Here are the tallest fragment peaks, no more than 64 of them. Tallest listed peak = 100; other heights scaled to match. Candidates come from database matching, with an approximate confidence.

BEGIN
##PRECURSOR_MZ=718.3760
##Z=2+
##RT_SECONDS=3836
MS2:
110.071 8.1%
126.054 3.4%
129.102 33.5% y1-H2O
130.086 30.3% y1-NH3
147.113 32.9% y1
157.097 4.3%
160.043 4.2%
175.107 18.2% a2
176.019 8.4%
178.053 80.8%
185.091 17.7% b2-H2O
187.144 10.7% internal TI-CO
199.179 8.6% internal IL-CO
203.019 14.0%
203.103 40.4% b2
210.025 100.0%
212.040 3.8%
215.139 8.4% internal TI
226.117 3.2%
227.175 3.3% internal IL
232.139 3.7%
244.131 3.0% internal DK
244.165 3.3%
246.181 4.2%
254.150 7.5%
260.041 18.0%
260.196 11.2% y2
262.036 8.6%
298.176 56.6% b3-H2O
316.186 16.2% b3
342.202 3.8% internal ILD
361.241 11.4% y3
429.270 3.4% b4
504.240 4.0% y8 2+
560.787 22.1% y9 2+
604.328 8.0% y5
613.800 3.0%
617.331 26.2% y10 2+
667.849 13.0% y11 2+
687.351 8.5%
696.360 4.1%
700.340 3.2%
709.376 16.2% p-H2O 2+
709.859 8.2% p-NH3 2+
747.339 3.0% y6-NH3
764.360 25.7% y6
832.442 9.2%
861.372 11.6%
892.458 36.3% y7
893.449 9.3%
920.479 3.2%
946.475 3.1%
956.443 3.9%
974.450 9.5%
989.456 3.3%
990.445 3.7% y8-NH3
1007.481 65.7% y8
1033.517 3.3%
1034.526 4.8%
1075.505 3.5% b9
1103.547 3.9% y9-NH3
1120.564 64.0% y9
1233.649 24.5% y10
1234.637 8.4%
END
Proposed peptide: TTILDKC[+57.0215]NETIK
Estimated probability: 0.99
Mods: carbamidomethylation on C7
Formula: C60H106N16O22S
Precursor mass error: -1.0 ppm
Intensity explained: 64%
Cleavages seen: 10 of 11
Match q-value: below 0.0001
Source protein: Heat shock 70 kDa protein cognate 4 (Hsc70-4, P11147)
Location: 568-579
Stretches of unproven order: N8-E9

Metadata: The sample material stems from Drosophila melanogaster. Sample conditions: material: whole larvae lysate; extract: anti-Myc immunoprecipitation. Enzyme: trypsin. The instrument used was Q Exactive.